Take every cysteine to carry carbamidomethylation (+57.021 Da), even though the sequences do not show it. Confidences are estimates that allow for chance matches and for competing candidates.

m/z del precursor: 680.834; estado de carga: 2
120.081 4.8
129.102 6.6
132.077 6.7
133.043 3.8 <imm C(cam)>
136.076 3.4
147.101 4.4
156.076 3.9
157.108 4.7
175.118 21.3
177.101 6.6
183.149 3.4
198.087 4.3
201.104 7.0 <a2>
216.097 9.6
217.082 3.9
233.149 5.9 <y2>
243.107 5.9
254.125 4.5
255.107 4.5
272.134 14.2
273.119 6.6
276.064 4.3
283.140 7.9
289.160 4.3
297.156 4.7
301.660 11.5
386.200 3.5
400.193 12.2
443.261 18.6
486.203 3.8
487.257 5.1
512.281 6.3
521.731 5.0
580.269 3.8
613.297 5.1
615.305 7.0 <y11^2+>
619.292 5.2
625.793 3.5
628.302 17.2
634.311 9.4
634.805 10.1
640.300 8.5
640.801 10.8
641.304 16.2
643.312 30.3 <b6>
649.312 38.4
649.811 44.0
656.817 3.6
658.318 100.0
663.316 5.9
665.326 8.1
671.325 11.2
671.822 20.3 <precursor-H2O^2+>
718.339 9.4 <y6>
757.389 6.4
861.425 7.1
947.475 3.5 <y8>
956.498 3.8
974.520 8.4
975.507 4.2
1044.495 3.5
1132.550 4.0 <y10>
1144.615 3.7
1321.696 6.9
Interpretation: MPGQTKPLCDTL (0.55)
Observed mass: 1359.653 Da

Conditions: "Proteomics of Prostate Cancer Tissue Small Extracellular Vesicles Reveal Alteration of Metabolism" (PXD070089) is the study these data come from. Taxonomy: Mus musculus. Experimental condition: material: prostate tissue small extracellular vesicles; extract: ultracentrifugation with iodixanol density cushion. Digestion protease: trypsin. Precursors were fragmented using HCD; instrument: Q Exactive HF.